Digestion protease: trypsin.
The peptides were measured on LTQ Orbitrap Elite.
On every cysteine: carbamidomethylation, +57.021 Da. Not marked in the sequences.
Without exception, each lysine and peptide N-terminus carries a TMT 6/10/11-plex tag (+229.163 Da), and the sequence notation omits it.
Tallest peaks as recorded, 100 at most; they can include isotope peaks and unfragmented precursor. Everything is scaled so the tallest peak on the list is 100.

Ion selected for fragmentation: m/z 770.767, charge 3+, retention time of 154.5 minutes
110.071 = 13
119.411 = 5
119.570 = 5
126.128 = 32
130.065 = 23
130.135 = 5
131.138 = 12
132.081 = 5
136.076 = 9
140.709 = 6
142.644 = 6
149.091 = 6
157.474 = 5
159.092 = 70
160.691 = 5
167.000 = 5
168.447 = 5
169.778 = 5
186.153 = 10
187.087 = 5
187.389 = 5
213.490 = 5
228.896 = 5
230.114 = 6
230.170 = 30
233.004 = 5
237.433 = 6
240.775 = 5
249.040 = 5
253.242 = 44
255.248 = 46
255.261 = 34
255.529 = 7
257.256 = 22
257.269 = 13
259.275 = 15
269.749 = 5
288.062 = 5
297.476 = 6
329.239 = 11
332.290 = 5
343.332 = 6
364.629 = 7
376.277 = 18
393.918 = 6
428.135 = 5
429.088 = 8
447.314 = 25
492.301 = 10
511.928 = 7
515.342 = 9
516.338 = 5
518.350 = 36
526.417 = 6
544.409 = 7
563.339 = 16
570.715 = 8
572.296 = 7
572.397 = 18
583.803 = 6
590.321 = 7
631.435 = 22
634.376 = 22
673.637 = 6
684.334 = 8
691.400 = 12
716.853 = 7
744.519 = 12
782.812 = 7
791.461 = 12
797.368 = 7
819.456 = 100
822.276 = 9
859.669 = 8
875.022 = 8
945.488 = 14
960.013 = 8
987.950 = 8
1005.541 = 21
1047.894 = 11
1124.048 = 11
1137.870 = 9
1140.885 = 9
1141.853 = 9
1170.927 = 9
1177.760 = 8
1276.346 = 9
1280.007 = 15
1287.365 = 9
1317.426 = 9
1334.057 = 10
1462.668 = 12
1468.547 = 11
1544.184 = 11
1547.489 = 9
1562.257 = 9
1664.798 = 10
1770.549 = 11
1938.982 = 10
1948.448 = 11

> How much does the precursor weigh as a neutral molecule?
A neutral mass of 2309.279 Da follows from (m/z − 1.00728) × 3.

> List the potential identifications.
VYAAGQWSSAAASSLLAAK
Match confidence: 99%

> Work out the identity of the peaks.
376.28: y_1, 447.31: y_2, 518.35: y_3, 631.44: y_4, 744.52: y_5, 329.24: b_1, 492.30: b_2, 563.34: b_3, 634.38: b_4, 691.40: b_5, 819.46: b_6, 1005.54: b_7, 791.46: a_6, 230.11: internal SAA, 136.08: immonium Y, 159.09: immonium W, 230.17: whole tag, 126.13: reporter, 130.14: reporter, 131.14: reporter

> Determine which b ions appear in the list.
b1, b2, b3, b4, b5, b6 and b7.

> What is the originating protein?
MICOS complex subunit (A0A3Q2D337), residues 164 to 182.